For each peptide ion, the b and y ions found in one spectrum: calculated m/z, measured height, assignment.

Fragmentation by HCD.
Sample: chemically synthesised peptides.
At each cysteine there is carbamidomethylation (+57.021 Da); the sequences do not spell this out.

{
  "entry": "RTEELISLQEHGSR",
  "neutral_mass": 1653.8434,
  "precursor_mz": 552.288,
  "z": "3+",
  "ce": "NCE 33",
  "mz": [175.119,228.619,262.151,293.141,315.166,319.172,357.170,371.708,387.199,413.712,415.224,456.231,457.228,513.770,516.241,585.274,600.317,629.325,668.846,713.333,740.873,742.409,749.878,826.417,829.441,913.449,942.525,1026.533,1070.584,1199.627],
  "intensity": [0.22,0.28,0.04,0.04,0.05,0.37,0.09,0.06,0.06,0.17,0.16,0.52,0.27,0.03,0.41,0.57,0.03,1.00,0.06,0.60,0.03,0.42,0.03,0.24,0.52,0.45,0.18,0.04,0.08,0.12],
  "ann": ["y1","y4^2","y2","y5^2","b5^2","y3","y6^2","b6^2","b3","y7^2","b7^2","y4","y8^2","y9^2","b4","y5","b10^2","b5","b11^2","y6","b13^2","b6","y13^2","y7","b7","y8","b8","y9","b9","b10"]
}

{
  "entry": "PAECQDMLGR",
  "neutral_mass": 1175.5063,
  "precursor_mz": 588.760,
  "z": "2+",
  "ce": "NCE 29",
  "mz": [169.097,175.119,232.140,298.140,345.224,440.194,458.170,476.265,504.716,540.234,586.229,591.292,701.256,719.350,832.296,879.381,945.380,1008.424,1079.461],
  "intensity": [0.64,0.10,0.27,0.32,0.15,0.11,0.11,0.34,0.05,0.05,0.06,0.30,0.12,0.32,0.02,0.71,0.02,1.00,0.83],
  "ann": ["b2","y1","y2","b3","y3","y7^2","b4","y4","y8^2","y9^2","b5","y5","b6","y6","b7","y7","b8","y8","y9"]
}

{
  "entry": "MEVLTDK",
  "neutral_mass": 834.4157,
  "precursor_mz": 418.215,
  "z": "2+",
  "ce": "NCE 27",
  "mz": [147.113,261.090,262.140,360.159,363.187,476.271,575.340,704.383],
  "intensity": [0.16,0.63,0.17,0.10,0.39,0.38,1.00,0.75],
  "ann": ["y1","b2","y2","b3","y3","y4","y5","y6"]
}

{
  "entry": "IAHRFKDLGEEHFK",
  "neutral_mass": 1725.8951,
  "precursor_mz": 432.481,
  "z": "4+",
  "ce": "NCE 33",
  "mz": [147.113,185.128,216.124,239.648,280.645,294.181,313.182,322.187,373.677,377.230,417.212,430.219,431.240,434.743,469.246,478.581,487.733,491.285,514.932,519.796,527.604,538.611,551.780,560.283,584.317,625.314,648.838,689.325,703.365,746.347,753.452,771.894,859.431,868.479,974.458],
  "intensity": [0.54,0.20,0.15,0.02,0.07,0.61,0.01,0.06,0.08,0.04,0.07,0.12,0.31,0.28,0.10,0.03,0.03,0.03,0.79,0.04,0.03,1.00,0.03,0.16,0.09,0.24,0.05,0.10,0.12,0.49,0.02,0.04,0.15,0.03,0.10],
  "ann": ["y1","b2","y3^2","b4^2","y4^2","y2","b5^2","b3","y6^2","b6^2","y10^3","y7^2","y3","b7^2","y11^3","b12^3","y8^2","b8^2","y12^3","b9^2","b13^3","y13^3","y9^2","y4","b10^2","y10^2","b11^2","y5","y11^2","y6","b6","y12^2","y7","b7","y8"]
}

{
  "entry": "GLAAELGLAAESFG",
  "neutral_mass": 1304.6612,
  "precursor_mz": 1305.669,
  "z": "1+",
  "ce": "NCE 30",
  "mz": [171.113,223.108,242.150,310.140,313.187,442.230,555.314,612.335,725.419,796.456,864.446,867.493,996.536],
  "intensity": [0.09,0.08,0.43,0.07,0.39,1.00,0.88,0.97,0.68,0.47,0.09,0.22,0.10],
  "ann": ["b2","y2","b3","y3","b4","b5","b6","b7","b8","b9","y9","b10","b11"]
}

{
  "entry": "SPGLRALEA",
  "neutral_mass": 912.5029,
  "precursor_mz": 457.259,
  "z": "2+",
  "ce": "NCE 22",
  "mz": [185.092,219.098,242.114,348.214,412.735,413.743,559.320,695.420,729.425,824.462],
  "intensity": [0.19,0.10,0.03,0.10,1.00,0.81,0.10,0.23,0.32,0.10],
  "ann": ["b2","y2","b3","b7^2","b8^2","y8^2","y5","b7","y7","b8"]
}